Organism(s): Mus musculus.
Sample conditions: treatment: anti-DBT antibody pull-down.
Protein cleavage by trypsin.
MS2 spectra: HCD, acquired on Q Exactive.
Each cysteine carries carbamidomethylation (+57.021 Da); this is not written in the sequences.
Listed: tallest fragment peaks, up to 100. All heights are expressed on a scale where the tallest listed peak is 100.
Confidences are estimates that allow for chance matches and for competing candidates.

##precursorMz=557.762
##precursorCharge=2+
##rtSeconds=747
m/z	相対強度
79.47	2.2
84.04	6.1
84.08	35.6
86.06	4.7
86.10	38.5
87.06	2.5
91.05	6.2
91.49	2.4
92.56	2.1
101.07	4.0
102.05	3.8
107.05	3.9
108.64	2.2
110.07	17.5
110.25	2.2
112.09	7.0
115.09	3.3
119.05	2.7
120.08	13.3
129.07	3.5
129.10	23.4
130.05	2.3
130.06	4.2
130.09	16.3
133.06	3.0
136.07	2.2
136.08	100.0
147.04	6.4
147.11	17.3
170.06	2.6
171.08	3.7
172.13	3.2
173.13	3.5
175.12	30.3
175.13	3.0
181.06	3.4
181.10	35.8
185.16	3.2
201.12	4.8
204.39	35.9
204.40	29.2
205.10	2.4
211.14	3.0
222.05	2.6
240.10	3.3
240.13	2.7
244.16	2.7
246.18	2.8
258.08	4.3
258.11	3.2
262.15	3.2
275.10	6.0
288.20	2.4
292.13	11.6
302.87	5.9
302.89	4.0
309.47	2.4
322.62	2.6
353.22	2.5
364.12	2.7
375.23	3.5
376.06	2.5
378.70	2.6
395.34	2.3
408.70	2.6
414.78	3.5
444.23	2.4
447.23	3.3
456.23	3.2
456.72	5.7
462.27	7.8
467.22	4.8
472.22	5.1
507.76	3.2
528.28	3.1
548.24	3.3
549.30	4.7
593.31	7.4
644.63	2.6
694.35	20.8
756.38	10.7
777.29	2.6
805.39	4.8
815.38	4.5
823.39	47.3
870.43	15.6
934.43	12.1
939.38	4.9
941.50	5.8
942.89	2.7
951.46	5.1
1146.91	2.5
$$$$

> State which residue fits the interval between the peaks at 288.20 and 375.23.
Here the gap is 87.03, a match for serine (S) with its residue mass of 87.03.

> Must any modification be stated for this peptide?
No.

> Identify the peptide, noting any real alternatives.
YQETMSSIR (prob. 0.99)

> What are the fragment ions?
136.08 [imm(Y)], 823.39 [y7], 86.10 [imm(L/I)], 175.12 [y1], 694.35 [y6], 934.43 [y8-NH3], 292.13 [b2], 462.27 [y4], 593.31 [y5], 112.09 [imm(R-NH3)], 84.04 [imm(E-H2O)], 275.10 [b2-NH3], 951.46 [y8], 467.22 [y8-H2O++], 805.39 [y7-H2O], 101.07 [imm(Q)], 102.05 [imm(E)], 375.23 [y3], 288.20 [y2]

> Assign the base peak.
mz=136.08; ion=imm(Y); description=the immonium ion of tyrosine

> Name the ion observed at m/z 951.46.
The ion y8 accounts for m/z 951.46: the last 8 residues (QETMSSIR), charge 1+.

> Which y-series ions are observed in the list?
y1, y2, y3, y4, y5, y6, y7 and y8.